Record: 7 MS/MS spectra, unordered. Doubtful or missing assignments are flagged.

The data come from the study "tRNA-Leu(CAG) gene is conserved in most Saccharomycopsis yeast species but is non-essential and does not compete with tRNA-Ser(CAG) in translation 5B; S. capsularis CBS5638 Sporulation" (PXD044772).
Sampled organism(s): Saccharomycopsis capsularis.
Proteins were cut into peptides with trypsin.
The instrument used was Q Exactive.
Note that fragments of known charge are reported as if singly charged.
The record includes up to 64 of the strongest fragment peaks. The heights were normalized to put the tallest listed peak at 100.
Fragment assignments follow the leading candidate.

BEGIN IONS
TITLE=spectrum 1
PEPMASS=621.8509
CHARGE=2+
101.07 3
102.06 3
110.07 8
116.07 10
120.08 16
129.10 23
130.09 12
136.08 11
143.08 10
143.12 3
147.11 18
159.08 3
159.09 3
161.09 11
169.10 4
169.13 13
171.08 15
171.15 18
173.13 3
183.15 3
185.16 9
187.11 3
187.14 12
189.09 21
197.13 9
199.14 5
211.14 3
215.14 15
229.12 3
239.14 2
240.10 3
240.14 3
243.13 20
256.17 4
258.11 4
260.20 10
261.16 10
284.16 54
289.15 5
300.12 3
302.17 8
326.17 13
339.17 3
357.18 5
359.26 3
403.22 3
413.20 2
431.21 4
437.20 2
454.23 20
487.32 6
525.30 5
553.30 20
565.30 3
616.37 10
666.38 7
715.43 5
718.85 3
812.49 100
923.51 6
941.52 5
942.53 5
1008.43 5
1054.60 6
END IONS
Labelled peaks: no assignments
Match: none found
Precursor neutral mass: 1241.687 Da

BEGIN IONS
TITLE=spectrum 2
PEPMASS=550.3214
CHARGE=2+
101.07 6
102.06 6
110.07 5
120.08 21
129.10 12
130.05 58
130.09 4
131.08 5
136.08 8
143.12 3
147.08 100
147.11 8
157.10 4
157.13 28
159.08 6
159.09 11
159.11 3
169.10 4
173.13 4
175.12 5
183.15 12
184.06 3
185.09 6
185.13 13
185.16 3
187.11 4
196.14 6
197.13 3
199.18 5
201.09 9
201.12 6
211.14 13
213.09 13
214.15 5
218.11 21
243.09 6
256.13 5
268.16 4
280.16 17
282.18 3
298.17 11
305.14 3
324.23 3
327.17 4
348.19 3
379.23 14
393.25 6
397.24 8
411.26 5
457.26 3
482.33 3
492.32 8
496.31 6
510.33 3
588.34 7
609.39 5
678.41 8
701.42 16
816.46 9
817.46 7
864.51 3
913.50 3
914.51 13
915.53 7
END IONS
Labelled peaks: y1 (147.08) | y1-NH3 (130.05) | y2 (218.11) | int PIS-H2O (280.16) | b2 (211.14) | a2 (183.15) | int PIS (298.17) | y2-NH3 (201.09) | int PISV (397.24) | b7-H2O (678.41) | b5-H2O (492.32) | int PISVV (496.31) | b4-H2O (393.25) | int SA (159.08) | imm(Q) (101.07) | int IS (201.12) | b6 (609.39) | int SA-CO (131.08) | b4 (411.26) | int SV (187.11) | int SV-H2O (169.10) | int IS-CO (173.13) | b9-H2O (864.51) | a5 (482.33) | b5 (510.33) | y3 (305.14) | int SV-CO (159.11) | b3 (324.23)
Match: LPISVVSVSAQ (near certain)
Monoisotopic mass: 1098.6285 Da | Share of listed intensity explained: 55% | Precursor neutral mass: 1098.628 Da

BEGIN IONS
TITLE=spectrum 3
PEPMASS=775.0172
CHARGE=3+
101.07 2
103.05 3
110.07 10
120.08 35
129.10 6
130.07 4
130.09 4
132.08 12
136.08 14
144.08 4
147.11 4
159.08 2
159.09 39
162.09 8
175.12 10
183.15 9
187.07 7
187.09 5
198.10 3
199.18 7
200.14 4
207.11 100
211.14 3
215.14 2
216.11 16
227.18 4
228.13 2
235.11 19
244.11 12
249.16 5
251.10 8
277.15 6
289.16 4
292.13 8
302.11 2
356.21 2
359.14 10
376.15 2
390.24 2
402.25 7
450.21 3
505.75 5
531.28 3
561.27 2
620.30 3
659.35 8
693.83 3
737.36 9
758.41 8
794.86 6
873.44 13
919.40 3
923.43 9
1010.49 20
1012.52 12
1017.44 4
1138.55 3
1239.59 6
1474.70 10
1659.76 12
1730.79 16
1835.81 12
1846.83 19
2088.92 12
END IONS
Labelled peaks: a2 (207.11) | imm(W) (159.09) | imm(F) (120.08) | y8 (1010.49) | b2 (235.11) | y15 (1730.79) | int GW-CO (216.11) | y7 (873.44) | y18 (2088.92) | int GW (244.11) | y14 (1659.76) | y1 (175.12) | imm(H) (110.07) | int GWD (359.14) | y16 2+ (923.43) | y12 2+ (737.36) | y6 (758.41) | y5 (659.35) | b3 (292.13) | y3 (402.25) | int DA (187.07) | y10 (1239.59) | y13 2+ (794.86) | y8 2+ (505.75) | y2 (289.16) | int VQ-CO (200.14) | y9 (1138.55) | y10 2+ (620.30) | y4 (531.28) | y11 2+ (693.83) | int WD (302.11) | int DA-CO (159.08) | int VQ (228.13) | y9-NH3 2+ (561.27) | imm(Q) (101.07)
Match: SFGWDAADSFTQHDVQELNR (near certain)
Monoisotopic mass: 2322.0301 Da | Share of listed intensity explained: 71% | Precursor neutral mass: 2322.030 Da

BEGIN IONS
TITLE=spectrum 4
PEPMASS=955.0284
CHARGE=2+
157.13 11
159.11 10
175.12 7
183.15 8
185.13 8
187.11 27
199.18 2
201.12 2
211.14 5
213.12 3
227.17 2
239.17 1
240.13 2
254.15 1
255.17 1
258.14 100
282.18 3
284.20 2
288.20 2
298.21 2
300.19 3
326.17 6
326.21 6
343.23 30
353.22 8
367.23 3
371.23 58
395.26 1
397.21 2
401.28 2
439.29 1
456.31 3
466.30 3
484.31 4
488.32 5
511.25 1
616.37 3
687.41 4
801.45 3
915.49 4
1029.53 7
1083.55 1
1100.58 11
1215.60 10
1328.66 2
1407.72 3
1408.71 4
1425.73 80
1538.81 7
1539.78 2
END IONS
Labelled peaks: b3 (258.14) | y13 (1425.73) | b4 (371.23) | a4 (343.23) | b2 (187.11) | y10 (1100.58) | int AI-CO (157.13) | a2 (159.11) | y11 (1215.60) | b4-H2O (353.22) | int IP-CO (183.15) | int AI (185.13) | y14 (1538.81) | y9 (1029.53) | int PLD (326.17) | y4 (488.32) | int IP (211.14) | y8 (915.49) | b5 (484.31) | y13-NH3 (1408.71) | y6 (687.41) | y7 (801.45) | a5 (456.31) | int SLV-H2O (282.18) | y13-H2O (1407.72) | b5-H2O (466.30) | int SLV (300.19) | y5 (616.37) | int AII (298.21) | y2 (288.20) | int II (227.17) | int PLDA (397.21) | b3-H2O (240.13) | y3 (401.28) | int VAI (284.20) | int SL (201.12) | int II-CO (199.18) | y10-NH3 (1083.55) | int PLDAN (511.25) | int AIIP (395.26)
Match: SVAIIPLDANNNAQSLVR(me) (toss-up)
Precursor neutral mass: 1908.042 Da

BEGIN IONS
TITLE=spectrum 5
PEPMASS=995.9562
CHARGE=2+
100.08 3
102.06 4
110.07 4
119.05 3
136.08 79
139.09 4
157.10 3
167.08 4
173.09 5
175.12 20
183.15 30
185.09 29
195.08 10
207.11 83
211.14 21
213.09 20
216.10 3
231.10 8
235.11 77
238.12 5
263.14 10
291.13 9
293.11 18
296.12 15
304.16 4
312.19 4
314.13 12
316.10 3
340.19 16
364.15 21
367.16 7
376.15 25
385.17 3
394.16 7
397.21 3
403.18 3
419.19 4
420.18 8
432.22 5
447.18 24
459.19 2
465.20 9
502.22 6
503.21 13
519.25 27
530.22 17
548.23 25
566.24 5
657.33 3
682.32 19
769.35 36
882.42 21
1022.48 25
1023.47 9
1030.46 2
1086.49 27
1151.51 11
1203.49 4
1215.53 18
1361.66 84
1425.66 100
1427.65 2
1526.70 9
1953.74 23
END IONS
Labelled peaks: y12 (1425.66) | y12-CH4SO (1361.66) | a2 (207.11) | imm(Y) (136.08) | b2 (235.11) | y6 (769.35) | int PL-CO (183.15) | y4 (519.25) | y9 (1086.49) | int YET-H2O (376.15) | y9-CH4SO (1022.48) | b5-H2O (548.23) | b4-H2O (447.18) | b3 (364.15) | int PL (211.14) | y7 (882.42) | y1 (175.12) | int ET-H2O (213.09) | y5 (682.32) | y10 (1215.53) | int YE (293.11) | int PLE (340.19) | b4 (465.20) | y13 (1526.70) | int ET (231.10) | int YET (394.16) | y4-NH3 (502.22) | b5 (566.24) | y3 (432.22) | imm(E) (102.06) | int TPL (312.19) | y2 (304.16) | int PLEGM(ox)L (657.33) | int PLEG (397.21) | int SQ (216.10)
Match: AYETTPLEGM(ox)LSYSQQ(deam)R (near certain)
Monoisotopic mass: 1989.8990 Da | Share of listed intensity explained: 80% | Precursor neutral mass: 1989.898 Da

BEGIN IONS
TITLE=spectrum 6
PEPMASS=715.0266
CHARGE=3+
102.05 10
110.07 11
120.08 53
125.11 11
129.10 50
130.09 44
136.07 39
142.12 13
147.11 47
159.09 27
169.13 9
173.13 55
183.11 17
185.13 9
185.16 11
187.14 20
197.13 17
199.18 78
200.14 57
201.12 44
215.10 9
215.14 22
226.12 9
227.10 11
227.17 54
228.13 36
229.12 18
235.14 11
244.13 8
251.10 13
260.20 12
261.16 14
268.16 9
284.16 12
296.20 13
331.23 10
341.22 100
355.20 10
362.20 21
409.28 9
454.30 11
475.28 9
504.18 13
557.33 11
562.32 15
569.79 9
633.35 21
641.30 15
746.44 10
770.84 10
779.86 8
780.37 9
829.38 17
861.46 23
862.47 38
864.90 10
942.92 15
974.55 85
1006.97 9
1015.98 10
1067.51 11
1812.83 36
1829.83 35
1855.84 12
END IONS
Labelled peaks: a2 (173.13) | imm(F) (120.08) | y1-H2O (129.10) | y1 (147.11) | y1-NH3 (130.09) | b2 (201.12) | y8 (862.47) | b17 (1812.83) | y17 (1829.83) | b2-H2O (183.11) | b3-H2O (296.20) | y2 (260.20) | y5 (557.33) | b10 (1067.51) | y16 2+ (864.90) | imm(E) (102.05) | y3 (331.23) | y14 2+ 13C (780.37) | y19-NH3 2+ (1006.97) | y14 2+ (779.86)
Match: LSITAVEAFPVDAFSPEAIK, carrying a calcium ion in place of two protons (+37.947 Da) at an undetermined site (very likely)
Precursor neutral mass: 2142.058 Da

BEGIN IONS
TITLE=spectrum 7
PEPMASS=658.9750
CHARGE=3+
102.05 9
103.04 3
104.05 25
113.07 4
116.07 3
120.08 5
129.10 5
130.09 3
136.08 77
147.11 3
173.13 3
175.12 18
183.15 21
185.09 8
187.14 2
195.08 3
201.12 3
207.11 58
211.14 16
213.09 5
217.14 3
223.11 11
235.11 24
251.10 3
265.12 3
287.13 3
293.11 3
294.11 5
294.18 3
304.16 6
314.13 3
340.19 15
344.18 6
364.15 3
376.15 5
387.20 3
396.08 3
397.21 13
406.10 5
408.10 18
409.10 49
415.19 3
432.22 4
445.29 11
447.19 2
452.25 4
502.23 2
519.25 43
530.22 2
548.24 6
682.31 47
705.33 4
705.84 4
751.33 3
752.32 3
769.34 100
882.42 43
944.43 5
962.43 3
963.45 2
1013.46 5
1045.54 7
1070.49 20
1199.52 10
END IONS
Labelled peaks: y6 (769.34) | imm(Y) (136.08) | a2 (207.11) | y5 (682.31) | y7 (882.42) | y4 (519.25) | imm(M) (104.05) | b2 (235.11) | int PL-CO (183.15) | y9 (1070.49) | y1 (175.12) | int PL (211.14) | int PLE (340.19) | int PLEG (397.21) | int SY-CO (223.11) | y10 (1199.52) | imm(E) (102.05) | b5-H2O (548.24) | y2 (304.16) | y8 (1013.46) | b9-H2O (944.43) | y3 (432.22) | y12 2+ (705.33) | int SY (251.10) | b9 (962.43) | int LS (201.12) | y3-NH3 (415.19) | int LS-CO (173.13) | y6-NH3 (752.32) | b3 (364.15) | int YE (293.11) | y2-NH3 (287.13) | int YE-CO (265.12) | y6-H2O (751.33) | b4-H2O (447.19) | y4-NH3 (502.23)
Match: AYETTPLEGMLSYSQQ(deam)R (near certain)
Monoisotopic mass: 1973.9041 Da | Share of listed intensity explained: 77% | Precursor neutral mass: 1973.903 Da